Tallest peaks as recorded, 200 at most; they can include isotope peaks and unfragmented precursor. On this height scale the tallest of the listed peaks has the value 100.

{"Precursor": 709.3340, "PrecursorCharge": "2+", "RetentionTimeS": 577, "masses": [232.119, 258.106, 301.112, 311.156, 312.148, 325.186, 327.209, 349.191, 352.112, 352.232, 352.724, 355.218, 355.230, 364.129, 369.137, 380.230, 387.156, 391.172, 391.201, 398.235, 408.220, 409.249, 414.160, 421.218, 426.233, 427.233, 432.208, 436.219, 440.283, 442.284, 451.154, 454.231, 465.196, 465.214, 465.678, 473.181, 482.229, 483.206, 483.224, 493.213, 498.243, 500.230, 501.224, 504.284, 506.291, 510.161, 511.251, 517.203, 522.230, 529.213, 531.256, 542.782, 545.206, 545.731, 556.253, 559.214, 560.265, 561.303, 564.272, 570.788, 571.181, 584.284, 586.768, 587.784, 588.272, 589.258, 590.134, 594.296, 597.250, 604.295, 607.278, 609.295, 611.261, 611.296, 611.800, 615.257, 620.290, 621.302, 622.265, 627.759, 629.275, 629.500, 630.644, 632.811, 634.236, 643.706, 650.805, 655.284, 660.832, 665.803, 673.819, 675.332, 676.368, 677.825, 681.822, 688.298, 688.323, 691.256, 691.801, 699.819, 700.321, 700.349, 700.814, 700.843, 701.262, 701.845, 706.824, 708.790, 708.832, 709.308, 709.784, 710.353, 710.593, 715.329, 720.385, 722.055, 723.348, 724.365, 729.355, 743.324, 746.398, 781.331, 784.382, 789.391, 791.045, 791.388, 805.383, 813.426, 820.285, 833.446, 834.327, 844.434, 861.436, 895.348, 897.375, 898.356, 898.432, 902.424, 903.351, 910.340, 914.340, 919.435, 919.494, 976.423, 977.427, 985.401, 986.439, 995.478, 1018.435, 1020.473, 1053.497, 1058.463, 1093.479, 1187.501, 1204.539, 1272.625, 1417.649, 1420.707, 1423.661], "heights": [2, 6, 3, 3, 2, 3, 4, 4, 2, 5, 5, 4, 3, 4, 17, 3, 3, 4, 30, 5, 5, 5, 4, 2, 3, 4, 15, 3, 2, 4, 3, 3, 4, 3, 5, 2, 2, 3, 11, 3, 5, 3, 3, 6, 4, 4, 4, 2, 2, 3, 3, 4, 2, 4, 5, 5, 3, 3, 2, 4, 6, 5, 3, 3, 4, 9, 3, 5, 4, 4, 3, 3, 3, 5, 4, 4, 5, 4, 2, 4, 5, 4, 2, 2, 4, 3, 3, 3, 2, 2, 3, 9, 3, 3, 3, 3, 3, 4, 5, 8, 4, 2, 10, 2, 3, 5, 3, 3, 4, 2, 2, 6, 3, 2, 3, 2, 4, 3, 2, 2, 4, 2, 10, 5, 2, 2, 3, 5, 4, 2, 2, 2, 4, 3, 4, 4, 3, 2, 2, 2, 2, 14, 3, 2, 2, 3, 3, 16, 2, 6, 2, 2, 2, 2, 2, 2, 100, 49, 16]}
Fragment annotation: 391.201: y3 +PM(ox)K | 504.284: y4 +L | 561.303: y5 +G | 789.391: y7 +NN | 258.106: b2 +EQ | 387.156: b3 +E | 500.230: b4 +I | 629.275: b5 +E | 743.324: b6 +N | 440.283: y4-CH4SO | 369.137: b3-H2O | 482.229: b4-H2O | 483.206: b4-NH3 | 611.261: b5-H2O | 897.375: b8-NH3 | 715.329: a6 | 700.814: parent-NH3++
Match: EQEIENNGLPM(ox)K
ID confidence: probable
Modifications: oxidation on M11 | Elemental formula: C58H96N16O23S | Calculated mass: 1416.6555 Da | Mass error: -1.4 ppm | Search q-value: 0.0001 | Species: Saccharomyces cerevisiae | Observed mass: 1416.653 Da

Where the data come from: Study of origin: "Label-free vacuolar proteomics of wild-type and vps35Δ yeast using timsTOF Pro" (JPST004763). The biological material was derived from Saccharomyces cerevisiae. Vacuoles were isolated from wild-type and vps35 deletion Saccharomyces cerevisiae grown to stationary phase and analysed by label-free proteomics. The aim was to identify retromer cargoes that accumulate in vacuoles when the retromer subunit Vps35 is missing. The peptides result from digestion with trypsin. Instrument used: timsTOF Pro.